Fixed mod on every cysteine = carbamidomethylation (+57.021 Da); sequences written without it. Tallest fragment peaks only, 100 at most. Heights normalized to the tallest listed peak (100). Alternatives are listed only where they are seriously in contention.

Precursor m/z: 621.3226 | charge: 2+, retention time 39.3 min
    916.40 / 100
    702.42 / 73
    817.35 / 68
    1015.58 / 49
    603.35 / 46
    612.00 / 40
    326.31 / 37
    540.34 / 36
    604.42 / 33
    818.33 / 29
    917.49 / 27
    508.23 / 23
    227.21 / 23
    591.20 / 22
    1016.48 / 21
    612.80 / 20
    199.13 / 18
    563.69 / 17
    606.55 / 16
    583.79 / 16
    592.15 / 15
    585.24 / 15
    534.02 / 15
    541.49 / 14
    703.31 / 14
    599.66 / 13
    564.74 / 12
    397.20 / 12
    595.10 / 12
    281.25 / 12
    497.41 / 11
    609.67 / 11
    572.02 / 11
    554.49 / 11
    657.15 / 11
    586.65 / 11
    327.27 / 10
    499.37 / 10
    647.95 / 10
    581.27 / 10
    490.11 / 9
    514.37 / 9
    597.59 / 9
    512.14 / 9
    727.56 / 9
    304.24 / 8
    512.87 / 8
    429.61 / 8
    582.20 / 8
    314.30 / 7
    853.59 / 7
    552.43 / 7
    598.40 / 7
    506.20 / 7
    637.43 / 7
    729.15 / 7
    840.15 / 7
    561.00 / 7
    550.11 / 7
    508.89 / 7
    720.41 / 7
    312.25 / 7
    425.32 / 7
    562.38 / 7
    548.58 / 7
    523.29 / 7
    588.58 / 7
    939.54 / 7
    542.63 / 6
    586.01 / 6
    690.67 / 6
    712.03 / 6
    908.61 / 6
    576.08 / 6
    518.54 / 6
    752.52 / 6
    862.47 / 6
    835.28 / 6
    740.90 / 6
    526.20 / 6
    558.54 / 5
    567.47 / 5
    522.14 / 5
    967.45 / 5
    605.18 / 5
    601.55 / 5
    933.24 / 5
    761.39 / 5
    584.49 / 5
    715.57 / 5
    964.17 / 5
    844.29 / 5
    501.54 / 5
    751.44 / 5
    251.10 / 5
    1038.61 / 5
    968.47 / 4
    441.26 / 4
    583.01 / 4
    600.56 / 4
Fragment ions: 916.40 is y8; 702.42 is y6; 817.35 is y7; 1015.58 is y9; 612.00 is precursor-H2O^2+; 326.31 is b3; 540.34 is b5; 818.33 is y7 isotope; 917.49 is y8 isotope; 508.23 is y9^2+; 227.21 is b2; 1016.48 is y9 isotope; 199.13 is a2; 541.49 is b5 isotope; 703.31 is y6 isotope; 490.11 is y4; 304.24 is y2; 637.43 is b6; 425.32 is b4; 752.52 is b7
Proposed peptides: {"LLVVDPDADER": "very strong, 99%"}
Formula: C53H88N14O20
Calculated mass: 1240.6299 Da
Precursor mass error: +0.6 ppm
Cleavages seen: 7 of 10
Observed mass: 1240.631 Da
Stretches of unproven order: A8-D9, E10-R11

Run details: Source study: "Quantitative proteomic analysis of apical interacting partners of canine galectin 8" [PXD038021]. The biological source of the sample is Canis lupus familiaris. Sample details: treatment: GST-galectin 8 pull-down; extract: apical biotinylation and two-step affinity purification. The protein sample was treated with trypsin for digestion. Spectra from LTQ Orbitrap Elite, fragmentation method CID. MS2 resolution: low (0.5 m/z tolerance).